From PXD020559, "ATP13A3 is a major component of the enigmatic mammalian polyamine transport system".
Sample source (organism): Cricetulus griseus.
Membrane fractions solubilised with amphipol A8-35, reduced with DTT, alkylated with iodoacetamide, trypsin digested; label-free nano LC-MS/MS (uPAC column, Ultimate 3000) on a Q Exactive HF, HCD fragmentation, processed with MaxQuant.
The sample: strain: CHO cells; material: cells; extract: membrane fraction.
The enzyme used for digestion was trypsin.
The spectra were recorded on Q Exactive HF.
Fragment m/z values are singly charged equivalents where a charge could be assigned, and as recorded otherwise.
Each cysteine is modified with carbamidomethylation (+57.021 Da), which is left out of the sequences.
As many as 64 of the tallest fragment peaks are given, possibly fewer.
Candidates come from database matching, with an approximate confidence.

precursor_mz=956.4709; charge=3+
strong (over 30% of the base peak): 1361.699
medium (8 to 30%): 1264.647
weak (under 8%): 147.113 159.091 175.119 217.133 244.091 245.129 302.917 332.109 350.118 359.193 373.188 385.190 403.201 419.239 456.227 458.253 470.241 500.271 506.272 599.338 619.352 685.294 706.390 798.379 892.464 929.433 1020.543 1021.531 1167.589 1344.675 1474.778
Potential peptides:
1. MSMLAASGPTW[Oxidation]DQLPPFQWSLSPFR selected as M+1	45%
2. MSM[Oxidation]LAASGPTWDQLPPFQWSLSPFR selected as M+1	20%
3. M[Oxidation]SMLAASGPTWDQLPPFQWSLSPFR selected as M+1	15%
Precursor neutral mass: 2866.391 Da (M+1 peak)
Interpreted peaks (top candidate): 159.091 [W immonium], 175.119 [y1], 244.091 [int. DQ], 245.129 [y4-NH3^2], 332.109 [b3-H2O], 350.118 [b3], 373.188 [int. PFQ], 403.201 [int. SMLA], 419.239 [y3], 470.241 [int. PPFQ], 506.272 [y4], 619.352 [y5], 706.390 [y6], 892.464 [y7], 929.433 [b10-H2O], 1167.589 [y9], 1264.647 [y10], 1344.675 [y11-NH3], 1361.699 [y11], 1474.778 [y12]